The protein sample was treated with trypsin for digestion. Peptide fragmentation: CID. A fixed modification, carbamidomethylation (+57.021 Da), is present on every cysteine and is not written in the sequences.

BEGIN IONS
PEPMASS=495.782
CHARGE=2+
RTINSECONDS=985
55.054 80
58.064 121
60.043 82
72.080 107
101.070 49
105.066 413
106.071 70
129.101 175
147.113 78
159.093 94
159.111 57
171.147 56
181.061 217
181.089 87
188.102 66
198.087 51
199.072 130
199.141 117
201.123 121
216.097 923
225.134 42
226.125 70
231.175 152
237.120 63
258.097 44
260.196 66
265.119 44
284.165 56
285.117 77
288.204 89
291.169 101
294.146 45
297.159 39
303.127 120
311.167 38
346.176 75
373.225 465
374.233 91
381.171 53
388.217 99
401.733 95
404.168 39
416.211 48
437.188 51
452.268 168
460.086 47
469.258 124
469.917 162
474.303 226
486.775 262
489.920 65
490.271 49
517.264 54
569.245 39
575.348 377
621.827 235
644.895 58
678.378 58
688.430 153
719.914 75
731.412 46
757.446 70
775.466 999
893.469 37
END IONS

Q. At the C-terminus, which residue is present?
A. That is arginine (R).

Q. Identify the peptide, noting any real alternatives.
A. SQSLTSVIR
Certainty: 99%
Other candidates: none found

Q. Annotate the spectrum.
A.
288.204 → y2 +IR
474.303 → y4 +SV
575.348 → y5 +T
688.430 → y6 +L
775.466 → y7 +S
452.268 → y8++ +Q
216.097 → b2 +SQ
303.127 → b3 +S
416.211 → b4 +L
517.264 → b5 +T
757.446 → y7-H2O
198.087 → b2-H2O
199.072 → b2-NH3
285.117 → b3-H2O
60.043 → a1
188.102 → a2
388.217 → a4
486.775 → p-H2O++
201.123 → int SL
72.080 → imm(V)
101.070 → imm(Q)

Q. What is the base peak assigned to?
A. The peak at m/z 775.466 is assigned to y7, which represents the last 7 residues (SLTSVIR), charge 1+.